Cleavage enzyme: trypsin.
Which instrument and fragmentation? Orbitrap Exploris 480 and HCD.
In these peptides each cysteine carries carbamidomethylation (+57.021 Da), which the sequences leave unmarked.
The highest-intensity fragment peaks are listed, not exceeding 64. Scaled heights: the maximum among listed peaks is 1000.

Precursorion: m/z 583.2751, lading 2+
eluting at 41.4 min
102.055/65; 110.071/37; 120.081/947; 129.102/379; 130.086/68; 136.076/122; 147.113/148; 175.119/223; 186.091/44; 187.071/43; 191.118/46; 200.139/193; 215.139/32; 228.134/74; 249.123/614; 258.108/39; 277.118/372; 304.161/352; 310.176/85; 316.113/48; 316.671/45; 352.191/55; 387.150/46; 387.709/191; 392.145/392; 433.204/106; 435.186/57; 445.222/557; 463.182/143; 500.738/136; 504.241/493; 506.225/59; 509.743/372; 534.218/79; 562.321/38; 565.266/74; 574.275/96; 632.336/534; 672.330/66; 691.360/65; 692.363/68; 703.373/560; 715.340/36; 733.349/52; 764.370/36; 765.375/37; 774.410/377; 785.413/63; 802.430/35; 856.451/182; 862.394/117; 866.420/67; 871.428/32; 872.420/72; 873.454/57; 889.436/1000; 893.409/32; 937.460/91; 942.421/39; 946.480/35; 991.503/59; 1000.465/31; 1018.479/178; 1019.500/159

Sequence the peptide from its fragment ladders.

The precursor's neutral mass is 1164.536 Da, given m/z 583.2751 and charge 2+.

The y ladder begins at 19.018 (water plus a proton) and is read from the C-terminus:
y1 175.119: +156.101 = R
y2 304.161: +129.042 = E
y3 433.204: +129.043 = E
y4 504.241: +71.037 = A
y5 632.336: +128.095 = K
y6 703.373: +71.037 = A
y7 774.410: +71.037 = A
y8 889.436: +115.026 = D
y9 1018.479: +129.043 = E
From the last y ion up to MH+: 147.06 = F

b ions read from the N-terminal end; the starting point is a proton (1.007):
b2 277.118: +276.111 = a gap, perhaps E + F
b3 392.145: +115.027 = D
b4 463.182: +71.037 = A
b5 534.218: +71.036 = A
b7 733.349: +199.131 = a gap, perhaps A + K
b8 862.394: +129.045 = E
MH+ minus water minus the last b ion: 285.14 = a gap, perhaps E + R, or V + W

For the matched peptide, FEDAAKAEER, the calculated mass is 1164.541 Da.

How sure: 99%
Fragment matches:
ion	m/z
y_1 +R	175.119
y_2 +E	304.161
y_3 +E	433.204
y_4 +A	504.241
y_5 +K	632.336
y_5²⁺	316.671
y_6 +A	703.373
y_6²⁺	352.191
y_7 +A	774.410
y_7²⁺	387.709
y_8 +D	889.436
y_8²⁺	445.222
y_9 +E	1018.479
y_9²⁺	509.743
b_2 +FE	277.118
b_3 +D	392.145
b_4 +A	463.182
b_5 +A	534.218
b_7 +KA	733.349
b_8 +E	862.394
y_8-H2O	871.428
y_9-H2O	1000.465
y_9-H2O²⁺	500.738
b_7-H2O	715.340
a_2	249.123
a_4	435.186
a_5	506.225
p-H2O²⁺	574.275
int. DA	187.071
int. AK	200.139
int. DAA	258.108
int. EDA	316.113
int. EDAA	387.150
imm E	102.055
imm F	120.081